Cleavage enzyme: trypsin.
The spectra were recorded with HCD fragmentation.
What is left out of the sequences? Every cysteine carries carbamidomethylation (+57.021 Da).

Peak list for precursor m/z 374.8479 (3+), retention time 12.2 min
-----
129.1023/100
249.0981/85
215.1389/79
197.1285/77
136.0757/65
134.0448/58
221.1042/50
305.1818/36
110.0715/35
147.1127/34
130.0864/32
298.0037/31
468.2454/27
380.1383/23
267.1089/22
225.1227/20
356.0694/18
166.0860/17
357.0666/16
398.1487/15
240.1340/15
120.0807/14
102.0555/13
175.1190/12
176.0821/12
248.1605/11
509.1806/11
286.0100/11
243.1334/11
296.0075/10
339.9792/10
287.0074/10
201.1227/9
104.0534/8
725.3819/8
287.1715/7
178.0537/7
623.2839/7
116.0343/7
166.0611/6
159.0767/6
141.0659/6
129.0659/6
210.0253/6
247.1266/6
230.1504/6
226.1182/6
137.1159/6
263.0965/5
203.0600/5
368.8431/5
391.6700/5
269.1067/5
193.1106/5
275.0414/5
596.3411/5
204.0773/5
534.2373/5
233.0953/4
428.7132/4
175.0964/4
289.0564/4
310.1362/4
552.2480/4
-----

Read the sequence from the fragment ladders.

The precursor is at m/z 374.8479, its charge is 3+, and its neutral mass is 1121.522 Da.

Take water plus a proton (19.018) as the start and read the y series from the C-terminus:
y1 147.1127: +128.0949 = K
y2 248.1605: +101.0478 = T
y3 305.1818: +57.0213 = G
y4 468.2454: +163.0636 = Y
y5 596.3411: +128.0957 = K
y6 725.3819: +129.0408 = E
The whole peptide (MH+) lies 397.15 above the last y ion, matching an unread stretch

Starting from a proton (1.007), the b series reads from the N-terminus:
b2 267.1089: +266.1016 = a gap that could be E + H
b3 398.1487: +131.0398 = M

These steps get as far as [266.1016]MEKYGTK, leaving the gaps open.

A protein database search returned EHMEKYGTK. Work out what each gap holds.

Gap 266.1016 -> EH (266.102)
The peptide's calculated mass is 1121.518 Da.

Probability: 99%
Fragment matches:
- 102.0555: a1
- 104.0534: imm(M)
- 110.0715: imm(H)
- 129.1023: y1-18
- 130.0864: y1-17
- 136.0757: imm(Y)
- 147.1127: y1
- 230.1504: y2-18
- 248.1605: y2
- 249.0981: b2-18
- 267.1089: b2
- 287.1715: y3-18
- 305.1818: y3
- 368.8431: prec-18^3
- 380.1383: b3-18
- 398.1487: b3
- 428.7132: y7^2
- 468.2454: y4
- 509.1806: b4-18
- 552.2480: internal MEKY
- 596.3411: y5
- 725.3819: y6